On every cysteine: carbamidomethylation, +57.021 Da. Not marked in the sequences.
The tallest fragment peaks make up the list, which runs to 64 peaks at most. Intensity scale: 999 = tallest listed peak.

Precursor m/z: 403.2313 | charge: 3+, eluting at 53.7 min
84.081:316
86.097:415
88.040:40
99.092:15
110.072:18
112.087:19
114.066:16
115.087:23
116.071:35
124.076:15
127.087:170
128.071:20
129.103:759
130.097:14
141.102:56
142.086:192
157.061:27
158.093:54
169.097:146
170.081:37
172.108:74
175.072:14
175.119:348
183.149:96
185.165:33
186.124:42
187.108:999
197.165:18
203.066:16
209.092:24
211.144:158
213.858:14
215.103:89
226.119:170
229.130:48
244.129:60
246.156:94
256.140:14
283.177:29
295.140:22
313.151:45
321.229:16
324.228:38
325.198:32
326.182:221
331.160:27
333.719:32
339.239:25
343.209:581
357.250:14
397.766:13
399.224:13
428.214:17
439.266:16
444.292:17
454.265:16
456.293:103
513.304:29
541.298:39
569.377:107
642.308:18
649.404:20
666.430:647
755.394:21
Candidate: IVIADDHAVVR (0.60)
Peak annotations:
y1: 175.119
y4: 444.292
y1-NH3: 158.093
a2: 185.165
imm(L/I): 86.097
imm(D): 88.040
imm(H): 110.072
imm(R-NH3): 112.087
Further peaks fit a co-eluting peptide: DVSDKPLIPAR (3+, m/z 404.23): b2 215.103, y2 246.156, y3 343.209, y4 456.293, y5 569.377, b6 642.308, y6 666.430, b7 755.394

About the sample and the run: The sample was taken from Staphylococcus aureus. Enzyme used for proteolysis: trypsin. Instrument used: Q Exactive HF.